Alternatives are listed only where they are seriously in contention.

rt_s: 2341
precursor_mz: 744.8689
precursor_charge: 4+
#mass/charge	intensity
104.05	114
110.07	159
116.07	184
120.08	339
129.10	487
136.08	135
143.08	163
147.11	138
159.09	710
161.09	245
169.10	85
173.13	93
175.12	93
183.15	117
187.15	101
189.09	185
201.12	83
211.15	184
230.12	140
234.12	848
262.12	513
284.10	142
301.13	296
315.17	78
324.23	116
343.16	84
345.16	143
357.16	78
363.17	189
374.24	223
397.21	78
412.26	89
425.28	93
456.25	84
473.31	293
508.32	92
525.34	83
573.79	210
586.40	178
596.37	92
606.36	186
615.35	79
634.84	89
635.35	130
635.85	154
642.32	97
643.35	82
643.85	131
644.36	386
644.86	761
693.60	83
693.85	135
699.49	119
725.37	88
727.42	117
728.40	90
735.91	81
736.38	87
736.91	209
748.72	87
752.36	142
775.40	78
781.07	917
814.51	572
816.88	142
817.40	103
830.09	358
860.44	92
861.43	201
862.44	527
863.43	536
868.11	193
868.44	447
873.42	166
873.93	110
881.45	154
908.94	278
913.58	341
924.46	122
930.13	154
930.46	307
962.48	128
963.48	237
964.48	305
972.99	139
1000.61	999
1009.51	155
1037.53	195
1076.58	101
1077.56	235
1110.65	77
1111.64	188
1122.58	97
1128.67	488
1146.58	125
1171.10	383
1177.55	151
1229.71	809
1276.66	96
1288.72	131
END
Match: STWNFPAVEKAIEGYHHQYAEVIMR
P(correct): 99%
Other contenders: nothing close
Calculated mass: 2975.4388 Da; Intensity explained: 36%; Cleavages seen: 16 of 24; Protein match: Coenzyme F420 hydrogenase subunit alpha (fruA, Q6LXG9); Location: 362-386; Observed mass: 2975.446 Da; Peptide ends: one end was not made by the enzyme
Fragment ions:
y1: 175.12
y7: 881.45
y8: 1009.51
y9: 1146.58
y9^2: 573.79
y10^2: 642.32
y12^2: 752.36
y13^2: 816.88
y14^2: 873.42
y15^2: 908.94
y16^2: 972.99
y17^2: 1037.53
y19^2: 1122.58
y19^3: 748.72
y20^2: 1171.10
y20^3: 781.07
y21^3: 830.09
y22^3: 868.11
y23^3: 930.13
b2: 189.09
y7-H2O: 863.43
y16-NH3^2: 964.48
b3-H2O: 357.16
a2: 161.09
int QYA: 363.17
int PAVE: 397.21
imm. M: 104.05
imm. H: 110.07
imm. F: 120.08
imm. Y: 136.08
imm. W: 159.09
y22^3 M+1: 868.44
y23^3 M+1: 930.46

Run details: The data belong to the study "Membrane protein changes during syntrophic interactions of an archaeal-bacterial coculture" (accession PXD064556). The study's record names Nitratidesulfovibrio vulgaris str. Hildenborough and Methanococcus maripaludis S2. Experimental condition: treatment: monoculture; material: whole cells; medium: CCMA medium, anaerobic, 37 °C; time: stationary phase. Enzyme: trypsin. Fragmentation by HCD; spectra measured on Orbitrap Exploris 480.